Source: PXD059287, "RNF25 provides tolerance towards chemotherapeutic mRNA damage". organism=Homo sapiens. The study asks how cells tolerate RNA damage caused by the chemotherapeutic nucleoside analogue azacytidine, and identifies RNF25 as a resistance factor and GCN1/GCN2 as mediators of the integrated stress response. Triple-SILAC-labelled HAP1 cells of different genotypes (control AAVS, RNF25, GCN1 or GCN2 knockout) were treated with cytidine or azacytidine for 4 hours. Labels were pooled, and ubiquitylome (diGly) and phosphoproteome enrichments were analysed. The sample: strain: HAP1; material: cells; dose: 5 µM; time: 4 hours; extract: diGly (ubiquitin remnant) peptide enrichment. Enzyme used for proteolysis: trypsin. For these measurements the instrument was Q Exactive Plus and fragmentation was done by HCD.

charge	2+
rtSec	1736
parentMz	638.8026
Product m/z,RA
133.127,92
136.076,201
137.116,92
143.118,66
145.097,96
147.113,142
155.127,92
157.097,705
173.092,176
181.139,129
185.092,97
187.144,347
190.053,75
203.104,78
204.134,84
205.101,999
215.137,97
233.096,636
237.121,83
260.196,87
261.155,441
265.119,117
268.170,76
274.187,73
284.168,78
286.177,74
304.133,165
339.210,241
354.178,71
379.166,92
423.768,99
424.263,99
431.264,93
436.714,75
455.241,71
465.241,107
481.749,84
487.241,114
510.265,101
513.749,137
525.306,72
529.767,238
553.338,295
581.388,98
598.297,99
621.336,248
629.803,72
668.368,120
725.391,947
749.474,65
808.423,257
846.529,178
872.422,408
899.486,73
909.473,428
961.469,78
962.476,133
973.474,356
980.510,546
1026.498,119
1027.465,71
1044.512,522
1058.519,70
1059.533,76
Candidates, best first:
* TMATM[+15.9949]GDTLASR[+6.0201]: 99%
Modifications: oxidation on M5 and a heavy SILAC label on R12; Formula: C43[13C]6H87N15O20S2; Calculated mass: 1275.5895 Da; Precursor mass error: +0.9 ppm; Backbone bonds with an ion: 9 of 11; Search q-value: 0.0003; Protein: Protein transport protein Sec16A (SEC16A, O15027); Protein positions: 1722-1733; Protein's organism: Homo sapiens; Order not shown by the fragments: T1-M2, T8-L9
Ion assignments: 205.101 (a2); 725.391 (y7); 233.096 (b2); 980.510 (y10-CH4SO); 1044.512 (y10); 909.473 (y9-CH4SO); 872.422 (y8); 973.474 (y9); 187.144 (internal-TL-CO); 553.338 (y5); 808.423 (y8-CH4SO); 339.210 (y3); 173.092 (internal-AT); 304.133 (b3); 513.749 (y10-H2O++); 181.139 (y1); 668.368 (y6); 1026.498 (y10-H2O); 487.241 (y9++); 215.137 (internal-TL); 145.097 (internal-AT-CO); 268.170 (y2); 436.714 (y8++); 286.177 (internal-TLA); 629.803 (precursor-H2O++); 455.241 (y9-CH4SO++)